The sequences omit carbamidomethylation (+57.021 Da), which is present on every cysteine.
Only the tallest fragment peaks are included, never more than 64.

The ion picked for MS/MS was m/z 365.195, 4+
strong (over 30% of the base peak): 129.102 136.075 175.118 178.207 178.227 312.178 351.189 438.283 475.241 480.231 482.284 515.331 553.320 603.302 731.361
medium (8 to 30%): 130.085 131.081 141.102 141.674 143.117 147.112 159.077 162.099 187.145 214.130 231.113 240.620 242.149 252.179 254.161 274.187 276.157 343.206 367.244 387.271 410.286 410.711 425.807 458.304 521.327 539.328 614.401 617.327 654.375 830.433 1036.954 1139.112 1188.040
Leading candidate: LTGNK(+114.04)VQQYHR
Est. probability: 99%
Calculated mass: 1456.7535 Da | Cleavages seen: 6 of 10 | Protein: Stalled ribosome sensor GCN1 (GCN1, Q92616) | Position in protein: 557-567 | Measured neutral mass: 1456.751 Da
Peak assignments:
imm. Y	136.075
y1	175.118
a2	187.145
y2	312.178
y3	475.241
y4	603.302
y5	731.361
y6	830.433
Probably mixed in: RPIATAGLHR (3+, m/z 364.55): b2 254.161, b3 367.244, b4 438.283, y4 482.284, b5 539.328, y5 553.320

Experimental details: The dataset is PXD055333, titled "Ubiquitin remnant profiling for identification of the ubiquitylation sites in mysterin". The specimen is from Homo sapiens. Conditions of this sample: strain: HEK293T; material: cells; genotype: mysterin wild type overexpression; extract: K-ε-GG ubiquitin remnant peptide enrichment. Digestion: trypsin. Spectra were acquired by HCD fragmentation; the instrument was Orbitrap Fusion Lumos.